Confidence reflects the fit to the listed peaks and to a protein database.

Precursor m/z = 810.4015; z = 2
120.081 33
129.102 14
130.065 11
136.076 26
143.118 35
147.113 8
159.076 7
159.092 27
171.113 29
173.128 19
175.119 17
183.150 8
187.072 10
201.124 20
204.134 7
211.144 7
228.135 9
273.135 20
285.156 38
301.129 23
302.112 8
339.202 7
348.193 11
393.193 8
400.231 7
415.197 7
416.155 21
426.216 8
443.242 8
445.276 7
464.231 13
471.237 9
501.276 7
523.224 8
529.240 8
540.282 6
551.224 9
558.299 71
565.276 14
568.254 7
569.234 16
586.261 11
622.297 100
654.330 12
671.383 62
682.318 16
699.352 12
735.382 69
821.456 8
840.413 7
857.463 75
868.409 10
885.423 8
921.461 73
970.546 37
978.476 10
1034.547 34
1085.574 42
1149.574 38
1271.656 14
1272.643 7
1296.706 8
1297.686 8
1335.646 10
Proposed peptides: {"GLNWDLWLGTAAM[+15.9949]R": "99%"}
Formula: C73H110N20O20S
Precursor mass error: -2.6 ppm
Bond coverage: 11 of 13
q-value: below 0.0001
Precursor neutral mass: 1618.788 Da
Interpreted peaks:
120.081 33 unassigned
129.102 14 unassigned
130.065 11 unassigned
136.076 26 unassigned
143.118 35 a(2)
147.113 8 unassigned
159.076 7 int GT
159.092 27 W immonium
171.113 29 b(2)
173.128 19 unassigned
175.119 17 y(1)
183.150 8 unassigned
187.072 10 unassigned
201.124 20 unassigned
204.134 7 unassigned
211.144 7 unassigned
228.135 9 int LN
273.135 20 int NW-28
285.156 38 b(3)
301.129 23 int NW
302.112 8 int WD
339.202 7 unassigned
348.193 11 unassigned
393.193 8 y(3)
400.231 7 y(4)-64
415.197 7 int WDL
416.155 21 int NWD
426.216 8 unassigned
443.242 8 a(4)
445.276 7 unassigned
464.231 13 y(4)
471.237 9 b(4)
501.276 7 y(5)-64
523.224 8 unassigned
529.240 8 int LNWD
540.282 6 unassigned
551.224 9 unassigned
558.299 71 y(6)-64
565.276 14 y(5)
568.254 7 b(5)-18
569.234 16 b(5)-17
586.261 11 b(5)
622.297 100 y(6)
654.330 12 unassigned
671.383 62 y(7)-64
682.318 16 b(6)-17
699.352 12 b(6)
735.382 69 y(7)
821.456 8 unassigned
840.413 7 unassigned
857.463 75 y(8)-64
868.409 10 unassigned
885.423 8 b(7)
921.461 73 y(8)
970.546 37 y(9)-64
978.476 10 unassigned
1034.547 34 y(9)
1085.574 42 y(10)-64
1149.574 38 y(10)
1271.656 14 y(11)-64
1272.643 7 unassigned
1296.706 8 unassigned
1297.686 8 unassigned
1335.646 10 y(11)

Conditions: The sample was sourced from Maribacter sp. MAR_2009_72. Sample conditions: strain: MAR_2009_72 (DSM 29384); material: cells; medium: HaHa_100V with 0.3 g/L casamino acids; treatment: galactose; dose: 2 g/L; time: harvest at OD600 0.25. The enzyme used for digestion was trypsin. For these measurements the instrument was Q Exactive HF and fragmentation was done by HCD.